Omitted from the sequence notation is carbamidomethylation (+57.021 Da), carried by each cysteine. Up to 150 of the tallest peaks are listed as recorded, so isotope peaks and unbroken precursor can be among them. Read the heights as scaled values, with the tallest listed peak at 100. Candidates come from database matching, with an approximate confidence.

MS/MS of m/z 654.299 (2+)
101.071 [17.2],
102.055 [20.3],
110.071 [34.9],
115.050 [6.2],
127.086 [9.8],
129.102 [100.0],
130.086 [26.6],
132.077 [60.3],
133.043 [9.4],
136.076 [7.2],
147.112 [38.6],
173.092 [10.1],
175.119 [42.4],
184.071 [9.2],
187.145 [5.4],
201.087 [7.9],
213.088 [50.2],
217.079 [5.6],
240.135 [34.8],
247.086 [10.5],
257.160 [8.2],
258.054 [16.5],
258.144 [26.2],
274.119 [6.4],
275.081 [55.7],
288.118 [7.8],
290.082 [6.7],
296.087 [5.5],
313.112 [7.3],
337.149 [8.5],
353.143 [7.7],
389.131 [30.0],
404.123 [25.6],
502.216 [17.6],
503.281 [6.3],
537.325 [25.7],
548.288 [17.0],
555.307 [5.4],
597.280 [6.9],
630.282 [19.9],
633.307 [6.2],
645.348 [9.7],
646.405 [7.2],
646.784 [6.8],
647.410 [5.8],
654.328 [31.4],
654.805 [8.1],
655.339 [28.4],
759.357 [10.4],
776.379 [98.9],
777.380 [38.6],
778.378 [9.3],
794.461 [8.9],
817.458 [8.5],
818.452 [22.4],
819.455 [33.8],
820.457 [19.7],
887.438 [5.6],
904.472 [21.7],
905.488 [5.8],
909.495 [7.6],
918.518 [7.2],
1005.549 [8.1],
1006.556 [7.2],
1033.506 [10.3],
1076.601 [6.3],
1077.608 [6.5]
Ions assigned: 147.112 [y1], 548.288 [y4], 776.379 [y6], 904.472 [y7], 1033.506 [y8], 597.280 [y9++], 275.081 [b2], 404.123 [b3], 129.102 [y1-H2O], 130.086 [y1-NH3], 257.160 [y2-H2O], 258.144 [y2-NH3], 759.357 [y6-NH3], 887.438 [y7-NH3], 258.054 [b2-NH3], 247.086 [a2], 389.131 [internal PMC], 502.216 [internal PMCL], 101.071 [Imm-Q], 102.055 [Imm-E], 133.043 [Imm-C(cam)], 777.380 [y6 M+1], 778.378 [y6 M+2]
ID: NCEKPMCLQK (confident)
Calculated mass: 1306.5832 Da
Share of listed intensity explained: 49%
Observed mass: 1306.583 Da

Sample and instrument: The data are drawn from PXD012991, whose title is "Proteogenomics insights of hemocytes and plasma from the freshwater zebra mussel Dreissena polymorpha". The origin of the sample is Dreissena polymorpha. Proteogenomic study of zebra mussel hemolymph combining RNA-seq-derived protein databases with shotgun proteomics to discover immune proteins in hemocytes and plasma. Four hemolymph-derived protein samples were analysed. Proteolysis: trypsin. The data come from Q Exactive.